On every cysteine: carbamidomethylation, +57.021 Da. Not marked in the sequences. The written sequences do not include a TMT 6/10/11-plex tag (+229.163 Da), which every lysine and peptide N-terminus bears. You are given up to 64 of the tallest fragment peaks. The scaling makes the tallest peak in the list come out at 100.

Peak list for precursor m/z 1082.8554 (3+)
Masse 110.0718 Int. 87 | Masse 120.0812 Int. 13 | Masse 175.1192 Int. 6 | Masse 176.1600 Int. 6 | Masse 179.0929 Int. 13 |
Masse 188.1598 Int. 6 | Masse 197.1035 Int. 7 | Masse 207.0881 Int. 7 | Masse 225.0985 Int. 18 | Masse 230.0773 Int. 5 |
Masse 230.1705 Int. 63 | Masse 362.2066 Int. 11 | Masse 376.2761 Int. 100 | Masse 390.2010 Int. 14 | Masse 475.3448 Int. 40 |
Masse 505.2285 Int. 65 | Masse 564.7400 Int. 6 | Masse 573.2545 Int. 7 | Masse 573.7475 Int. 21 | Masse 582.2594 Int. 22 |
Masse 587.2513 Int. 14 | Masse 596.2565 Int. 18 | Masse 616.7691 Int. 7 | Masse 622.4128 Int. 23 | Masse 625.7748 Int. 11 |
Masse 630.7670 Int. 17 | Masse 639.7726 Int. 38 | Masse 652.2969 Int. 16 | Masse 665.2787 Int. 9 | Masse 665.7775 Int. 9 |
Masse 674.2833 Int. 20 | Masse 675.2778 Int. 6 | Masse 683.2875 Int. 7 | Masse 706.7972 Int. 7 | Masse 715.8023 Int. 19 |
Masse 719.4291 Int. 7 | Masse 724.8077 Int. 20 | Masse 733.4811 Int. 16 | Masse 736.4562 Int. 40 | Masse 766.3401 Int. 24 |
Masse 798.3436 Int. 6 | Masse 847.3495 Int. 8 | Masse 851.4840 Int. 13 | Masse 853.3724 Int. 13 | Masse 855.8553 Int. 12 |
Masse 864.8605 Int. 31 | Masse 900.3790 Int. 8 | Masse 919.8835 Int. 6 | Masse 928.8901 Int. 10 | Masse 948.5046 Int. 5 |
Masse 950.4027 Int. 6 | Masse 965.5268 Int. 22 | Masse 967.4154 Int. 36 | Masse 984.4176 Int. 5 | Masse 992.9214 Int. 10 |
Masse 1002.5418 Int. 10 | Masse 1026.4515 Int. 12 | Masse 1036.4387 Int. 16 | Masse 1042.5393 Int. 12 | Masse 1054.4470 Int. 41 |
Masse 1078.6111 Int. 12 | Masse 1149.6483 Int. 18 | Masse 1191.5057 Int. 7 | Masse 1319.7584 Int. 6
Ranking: {"CDFNSNSHSSTFDAGAGIALNDNFVK": "99%"}
Modifications: only the fixed ones
Chemical formula: C134[13C]8H214N36[15N]2O47S
Share of listed intensity explained: 82%
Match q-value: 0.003
Neutral mass: 3245.544 Da
Termini: one end was not made by the enzyme
Residues the ladder does not order: T11-D13
Fragment assignments:
Masse 110.0718 Int. 87 "H immonium" | Masse 120.0812 Int. 13 "F immonium" | Masse 175.1192 Int. 6 "none" | Masse 176.1600 Int. 6 "none" | Masse 179.0929 Int. 13 "none" |
Masse 188.1598 Int. 6 "none" | Masse 197.1035 Int. 7 "int SH-CO" | Masse 207.0881 Int. 7 "int SH-H2O" | Masse 225.0985 Int. 18 "int SH" | Masse 230.0773 Int. 5 "int ND" |
Masse 230.1705 Int. 63 "intact tag" | Masse 362.2066 Int. 11 "a1" | Masse 376.2761 Int. 100 "y1" | Masse 390.2010 Int. 14 "b1" | Masse 475.3448 Int. 40 "y2" |
Masse 505.2285 Int. 65 "b2" | Masse 564.7400 Int. 6 "none" | Masse 573.2545 Int. 7 "none" | Masse 573.7475 Int. 21 "none" | Masse 582.2594 Int. 22 "none" |
Masse 587.2513 Int. 14 "b8-H2O²⁺" | Masse 596.2565 Int. 18 "b8²⁺" | Masse 616.7691 Int. 7 "none" | Masse 622.4128 Int. 23 "y3" | Masse 625.7748 Int. 11 "none" |
Masse 630.7670 Int. 17 "b9-H2O²⁺" | Masse 639.7726 Int. 38 "b9²⁺" | Masse 652.2969 Int. 16 "b3" | Masse 665.2787 Int. 9 "none" | Masse 665.7775 Int. 9 "none" |
Masse 674.2833 Int. 20 "b10-H2O²⁺" | Masse 675.2778 Int. 6 "none" | Masse 683.2875 Int. 7 "b10²⁺" | Masse 706.7972 Int. 7 "none" | Masse 715.8023 Int. 19 "none" |
Masse 719.4291 Int. 7 "y4-NH3" | Masse 724.8077 Int. 20 "b11-H2O²⁺" | Masse 733.4811 Int. 16 "none" | Masse 736.4562 Int. 40 "y4" | Masse 766.3401 Int. 24 "b4" |
Masse 798.3436 Int. 6 "b12-H2O²⁺" | Masse 847.3495 Int. 8 "none" | Masse 851.4840 Int. 13 "y5" | Masse 853.3724 Int. 13 "b5" | Masse 855.8553 Int. 12 "b13-H2O²⁺" |
Masse 864.8605 Int. 31 "b13²⁺" | Masse 900.3790 Int. 8 "b14²⁺" | Masse 919.8835 Int. 6 "b15-H2O²⁺" | Masse 928.8901 Int. 10 "b15²⁺" | Masse 948.5046 Int. 5 "y6-NH3" |
Masse 950.4027 Int. 6 "none" | Masse 965.5268 Int. 22 "y6" | Masse 967.4154 Int. 36 "b6" | Masse 984.4176 Int. 5 "none" | Masse 992.9214 Int. 10 "b17²⁺" |
Masse 1002.5418 Int. 10 "none" | Masse 1026.4515 Int. 12 "a7" | Masse 1036.4387 Int. 16 "b7-H2O" | Masse 1042.5393 Int. 12 "none" | Masse 1054.4470 Int. 41 "b7" |
Masse 1078.6111 Int. 12 "y7" | Masse 1149.6483 Int. 18 "y8" | Masse 1191.5057 Int. 7 "b8" | Masse 1319.7584 Int. 6 "y10"

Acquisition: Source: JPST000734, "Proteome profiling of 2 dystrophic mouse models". The material is from Mus musculus. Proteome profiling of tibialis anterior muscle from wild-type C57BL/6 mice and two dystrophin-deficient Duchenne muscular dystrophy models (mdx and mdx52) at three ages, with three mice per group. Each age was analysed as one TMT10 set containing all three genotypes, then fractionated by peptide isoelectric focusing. The protein sample was treated with trypsin for digestion. Tandem mass spectra were obtained on Q Exactive by means of HCD fragmentation.